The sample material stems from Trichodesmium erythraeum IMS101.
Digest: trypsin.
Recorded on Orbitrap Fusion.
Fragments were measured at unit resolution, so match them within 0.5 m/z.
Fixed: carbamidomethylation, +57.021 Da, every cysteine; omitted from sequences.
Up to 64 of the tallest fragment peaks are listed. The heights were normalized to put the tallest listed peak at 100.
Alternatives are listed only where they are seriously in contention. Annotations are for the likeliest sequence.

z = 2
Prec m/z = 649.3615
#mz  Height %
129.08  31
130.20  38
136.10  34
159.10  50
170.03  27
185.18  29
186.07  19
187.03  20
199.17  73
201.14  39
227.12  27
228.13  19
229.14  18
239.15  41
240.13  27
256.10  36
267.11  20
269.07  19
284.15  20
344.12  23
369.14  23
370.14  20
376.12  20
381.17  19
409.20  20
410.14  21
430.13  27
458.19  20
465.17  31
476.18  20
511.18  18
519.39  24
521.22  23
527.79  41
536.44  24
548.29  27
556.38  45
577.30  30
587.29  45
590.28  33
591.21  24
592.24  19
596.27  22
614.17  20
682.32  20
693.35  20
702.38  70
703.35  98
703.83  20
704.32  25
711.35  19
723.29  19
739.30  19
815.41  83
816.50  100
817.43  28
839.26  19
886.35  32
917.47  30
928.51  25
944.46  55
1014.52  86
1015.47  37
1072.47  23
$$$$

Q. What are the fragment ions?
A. y4 (476.18) | y5 +N (590.28) | y6 +I (703.35) | y7 +L (816.50) | y8 +T (917.47) | y9 +P (1014.52) | y10 2+ +P (556.38) | b2 +WP (284.15) | b3 +P (381.17) | y1-H2O (129.08) | y4-H2O (458.19) | b5-H2O (577.30) | a2 (256.10) | y7 M+1 (817.43) | y9 M+1 (1015.47)

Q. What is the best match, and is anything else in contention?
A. WPPTLINSLEK (0.99)

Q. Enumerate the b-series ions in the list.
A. b2 and b3.

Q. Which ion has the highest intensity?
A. Peak m/z 816.50 -> y7: the last 7 residues (LINSLEK), charge 1+.

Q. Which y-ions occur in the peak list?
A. y4, y5, y6, y7, y8, y9 and y10.